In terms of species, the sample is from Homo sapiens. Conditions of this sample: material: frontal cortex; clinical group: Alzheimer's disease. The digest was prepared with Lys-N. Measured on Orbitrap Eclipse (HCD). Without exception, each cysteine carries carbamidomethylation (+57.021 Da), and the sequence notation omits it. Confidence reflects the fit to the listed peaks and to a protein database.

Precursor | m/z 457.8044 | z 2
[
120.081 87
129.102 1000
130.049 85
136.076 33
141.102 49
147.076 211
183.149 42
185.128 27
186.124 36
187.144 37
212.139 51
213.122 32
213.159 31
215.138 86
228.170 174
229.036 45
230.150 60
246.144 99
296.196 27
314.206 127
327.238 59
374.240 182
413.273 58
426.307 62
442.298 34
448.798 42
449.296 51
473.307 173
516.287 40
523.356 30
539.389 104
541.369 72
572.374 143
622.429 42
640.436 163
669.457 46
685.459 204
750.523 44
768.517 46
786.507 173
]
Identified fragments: y1-NH3+ at 130.049, y1+ at 147.076, TL-CO internal at 187.144, b2-H2O+ at 212.139, b2-NH3+ at 213.122, LV internal at 213.159, TL internal at 215.138, VK internal at 228.170, b2+ at 230.150, y2+ at 246.144, TLV-H2O internal at 296.196, TLV internal at 314.206, VVK internal at 327.238, y3+ at 374.240, TLVV internal at 413.273, VVKV internal at 426.307, b4+ at 442.298, p-H2O++ at 448.798, p-NH3++ at 449.296, y4+ at 473.307, b5-H2O+ at 523.356, b5+ at 541.369, y5+ at 572.374, b6+ at 669.457, y6+ at 685.459, b7-H2O+ at 750.523, y7+ at 786.507
Leading candidate: KTLVVKVQ
Match probability: 99%
Not ruled out: none
Modifications: none
Theoretical neutral mass: 913.5961 Da
Error: -2.0 ppm
Backbone bonds with an ion: 7 of 7
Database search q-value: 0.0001
From protein: Sodium- and chloride-dependent GABA transporter 1 (SLC6A1, P30531)
Position in protein: 28-35
Order not shown by the fragments: none